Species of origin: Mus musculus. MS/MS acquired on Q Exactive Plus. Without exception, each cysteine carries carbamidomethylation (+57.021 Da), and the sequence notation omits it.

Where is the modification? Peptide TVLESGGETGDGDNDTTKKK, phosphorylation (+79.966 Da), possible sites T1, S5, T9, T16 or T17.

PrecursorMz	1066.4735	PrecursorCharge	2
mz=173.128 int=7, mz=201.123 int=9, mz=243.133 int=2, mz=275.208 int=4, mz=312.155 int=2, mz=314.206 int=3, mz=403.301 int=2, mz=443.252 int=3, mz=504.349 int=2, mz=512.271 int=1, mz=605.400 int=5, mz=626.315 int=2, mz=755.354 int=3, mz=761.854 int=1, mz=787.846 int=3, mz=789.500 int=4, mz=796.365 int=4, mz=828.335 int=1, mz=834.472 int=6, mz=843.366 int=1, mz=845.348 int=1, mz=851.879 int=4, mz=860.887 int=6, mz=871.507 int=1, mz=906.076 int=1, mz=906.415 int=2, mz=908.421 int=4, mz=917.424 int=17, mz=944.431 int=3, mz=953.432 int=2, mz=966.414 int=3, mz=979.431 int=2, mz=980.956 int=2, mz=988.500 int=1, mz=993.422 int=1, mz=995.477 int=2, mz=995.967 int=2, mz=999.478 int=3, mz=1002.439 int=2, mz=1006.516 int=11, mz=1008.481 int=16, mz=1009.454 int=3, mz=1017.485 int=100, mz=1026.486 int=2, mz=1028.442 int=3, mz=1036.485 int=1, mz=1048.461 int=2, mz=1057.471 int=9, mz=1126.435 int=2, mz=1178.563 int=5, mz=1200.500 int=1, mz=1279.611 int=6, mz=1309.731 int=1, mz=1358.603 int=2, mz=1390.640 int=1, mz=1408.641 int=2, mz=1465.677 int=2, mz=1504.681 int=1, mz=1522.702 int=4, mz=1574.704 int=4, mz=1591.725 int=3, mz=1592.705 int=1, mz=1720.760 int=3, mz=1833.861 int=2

With the modification at S5, the peptide reads TVLES(+79.97)GGETGDGDNDTTKKK. Take b2 at 201.123, b3 at 314.206 and y18++ at 966.414: this evidence fits S5 and not T1. Putting the modification on S5 matches y12 at 1279.611, y14 at 1465.677 and y15 at 1522.702; putting it on T9 does not. It is S5, and not T16, that fits y7 at 834.472, y9 at 1006.516 and y12 at 1279.611.

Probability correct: 0.99
Fragment annotation: 173.128 is a2 | 201.123 is b2 | 243.133 is LE internal | 275.208 is y2 | 314.206 is b3 | 403.301 is y3 | 443.252 is b4 | 504.349 is y4 | 512.271 is b5-H3PO4 | 605.400 is y5 | 626.315 is b7-H3PO4 | 755.354 is b8-H3PO4 | 761.854 is y15++ | 796.365 is y16-H3PO4++ | 834.472 is y7 | 845.348 is y16++ | 860.887 is y17-H3PO4++ | 917.424 is y18-H3PO4++ | 944.431 is b19-H3PO4++ | 966.414 is y18++ | 988.500 is y9-H2O | 993.422 is b19++ | 1006.516 is y9 | 1017.485 is p-H3PO4++ | 1028.442 is b11-H3PO4 | 1057.471 is p-H2O++ | 1126.435 is b11 | 1178.563 is y11 | 1200.500 is b13-H3PO4 | 1279.611 is y12 | 1390.640 is y13-H2O | 1408.641 is y13 | 1465.677 is y14 | 1504.681 is y15-H2O | 1522.702 is y15 | 1591.725 is y16-H3PO4 | 1592.705 is y16-H3PO4 M+1 | 1720.760 is y17-H3PO4 | 1833.861 is y18-H3PO4